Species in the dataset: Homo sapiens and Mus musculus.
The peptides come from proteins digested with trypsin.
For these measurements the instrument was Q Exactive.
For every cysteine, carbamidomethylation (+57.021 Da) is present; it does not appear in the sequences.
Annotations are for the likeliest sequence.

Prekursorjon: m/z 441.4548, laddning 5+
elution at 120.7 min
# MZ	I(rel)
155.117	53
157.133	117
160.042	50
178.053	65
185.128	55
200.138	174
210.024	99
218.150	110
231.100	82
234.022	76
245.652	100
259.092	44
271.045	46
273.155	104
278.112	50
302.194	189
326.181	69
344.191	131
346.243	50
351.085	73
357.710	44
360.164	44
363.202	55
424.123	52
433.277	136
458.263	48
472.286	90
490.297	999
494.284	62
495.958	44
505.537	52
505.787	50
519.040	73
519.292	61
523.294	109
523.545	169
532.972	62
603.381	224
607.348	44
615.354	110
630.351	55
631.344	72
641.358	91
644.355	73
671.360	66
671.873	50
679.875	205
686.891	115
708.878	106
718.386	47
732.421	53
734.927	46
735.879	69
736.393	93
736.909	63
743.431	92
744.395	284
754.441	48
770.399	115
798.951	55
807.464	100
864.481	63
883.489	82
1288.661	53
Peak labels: 157.133 -> a2 | 185.128 -> b2 | 200.138 -> y2-18 | 218.150 -> y2 | 245.652 -> y5^2 | 259.092 -> internal EE | 273.155 -> internal GSK | 278.112 -> internal YN | 302.194 -> y6^2 | 344.191 -> internal GSKA | 346.243 -> y3 | 357.710 -> y7-18^2 | 363.202 -> internal AKY | 433.277 -> y4 | 458.263 -> y12^3 | 472.286 -> y5-18 | 490.297 -> y5 | 495.958 -> y13^3 | 603.381 -> y6 | 630.351 -> y11^2 | 686.891 -> y12^2 | 718.386 -> b6 | 732.421 -> y7 | 734.927 -> y13-17^2 | 743.431 -> y13^2 | 798.951 -> y14-17^2 | 807.464 -> y14^2 | 864.481 -> y15^2
Candidates:
1. LAKYNQLLRIEEELGSKAK 50%
2. LAKYNQILRIEEELGSKAK 50%
Measured neutral mass: 2202.238 Da